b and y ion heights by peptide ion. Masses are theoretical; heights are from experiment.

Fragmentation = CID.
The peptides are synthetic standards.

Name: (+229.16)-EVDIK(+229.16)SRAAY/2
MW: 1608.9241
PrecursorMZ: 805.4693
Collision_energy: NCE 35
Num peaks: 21
359.213 200 b1
458.281 95 b2
462.777 21 y6²⁺
480.257 32 y4
519.319 421 y7²⁺
522.329 42 b5²⁺
565.845 32 b6²⁺
567.289 74 y5
573.308 999 b3
576.832 32 y8²⁺
626.367 358 y9²⁺
643.895 231 b7²⁺
679.414 231 b8²⁺
686.392 74 b4
714.932 715 b9²⁺
924.546 116 y6
1037.630 915 y7
1043.650 53 b5
1130.682 21 b6
1152.657 147 y8
1251.726 147 y9

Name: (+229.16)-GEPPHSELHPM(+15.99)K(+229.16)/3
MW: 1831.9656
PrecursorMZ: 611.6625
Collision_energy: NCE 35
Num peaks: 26
287.192 42 b1
310.686 234 y3²⁺
374.203 170 b5²⁺
376.276 276 y1
379.215 213 y4²⁺
416.234 638 b2
417.719 234 b6²⁺
435.757 319 y5²⁺
482.240 872 b7²⁺
500.278 42 y6²⁺
513.287 149 b3
523.311 106 y2
538.782 999 b8²⁺
543.794 213 y7²⁺
620.364 914 y3
655.838 64 b10²⁺
660.850 85 y9²⁺
709.377 786 y10²⁺
729.356 21 b11²⁺
747.399 234 b5
757.423 106 y4
834.431 64 b6
870.507 42 y5
963.473 340 b7
1076.557 361 b8
1213.616 64 b9

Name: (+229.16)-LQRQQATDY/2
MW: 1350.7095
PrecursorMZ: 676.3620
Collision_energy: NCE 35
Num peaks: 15
297.108 10 y2
343.254 30 b1
378.240 20 b4²⁺
442.269 60 b5²⁺
469.193 30 y4
471.313 30 b2
477.788 70 b6²⁺
528.312 100 b7²⁺
585.825 999 b8²⁺
627.414 30 b3
755.473 20 b4
881.411 10 y7
883.531 20 b5
954.568 30 b6
1009.470 30 y8